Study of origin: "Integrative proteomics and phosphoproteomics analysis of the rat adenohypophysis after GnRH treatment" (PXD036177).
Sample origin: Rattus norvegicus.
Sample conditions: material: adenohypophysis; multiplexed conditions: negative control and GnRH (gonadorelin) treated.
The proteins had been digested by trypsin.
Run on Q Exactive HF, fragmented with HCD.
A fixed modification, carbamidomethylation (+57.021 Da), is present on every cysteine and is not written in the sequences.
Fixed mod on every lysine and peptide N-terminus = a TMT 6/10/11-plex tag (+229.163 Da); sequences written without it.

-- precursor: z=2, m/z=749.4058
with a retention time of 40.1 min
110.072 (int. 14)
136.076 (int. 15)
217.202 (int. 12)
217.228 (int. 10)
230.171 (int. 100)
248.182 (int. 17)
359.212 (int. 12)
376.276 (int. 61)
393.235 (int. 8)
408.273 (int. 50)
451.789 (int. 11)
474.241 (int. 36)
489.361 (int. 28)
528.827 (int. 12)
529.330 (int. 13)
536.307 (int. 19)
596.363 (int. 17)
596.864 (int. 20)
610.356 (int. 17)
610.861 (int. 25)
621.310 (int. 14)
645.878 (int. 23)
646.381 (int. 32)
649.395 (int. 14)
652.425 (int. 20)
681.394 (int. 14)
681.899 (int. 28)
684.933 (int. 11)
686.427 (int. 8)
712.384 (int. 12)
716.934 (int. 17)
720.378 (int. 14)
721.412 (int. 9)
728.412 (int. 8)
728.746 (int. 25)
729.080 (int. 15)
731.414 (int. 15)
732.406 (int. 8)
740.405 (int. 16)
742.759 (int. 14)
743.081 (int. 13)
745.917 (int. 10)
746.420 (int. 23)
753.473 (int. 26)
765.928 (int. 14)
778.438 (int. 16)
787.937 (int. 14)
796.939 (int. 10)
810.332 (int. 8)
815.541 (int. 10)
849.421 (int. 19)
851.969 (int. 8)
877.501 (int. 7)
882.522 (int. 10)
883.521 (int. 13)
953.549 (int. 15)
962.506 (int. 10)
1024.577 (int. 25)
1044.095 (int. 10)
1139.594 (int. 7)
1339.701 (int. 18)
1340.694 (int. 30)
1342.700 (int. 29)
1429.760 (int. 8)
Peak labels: 376.28 is y1, 536.31 is y2, 649.40 is y3, 778.44 is y4, 877.50 is y5, 1024.58 is y6, 1139.59 is y7, 359.21 is b1, 474.24 is b2, 621.31 is b3, 720.38 is b4, 849.42 is b5, 962.51 is b6, 740.41 is precursor-H2O 2+, 230.17 is intact tag
Sequence: EDFVEICK
Posterior probability: 99%
Not ruled out: none in contention
Calculated monoisotopic mass: 1496.7951 Da
Precursor error: +1.3 ppm
Matched intensity: 32%
Backbone bonds with an ion: 7 of 7
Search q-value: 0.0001
Precursor neutral mass: 1496.797 Da
Order taken from the database: none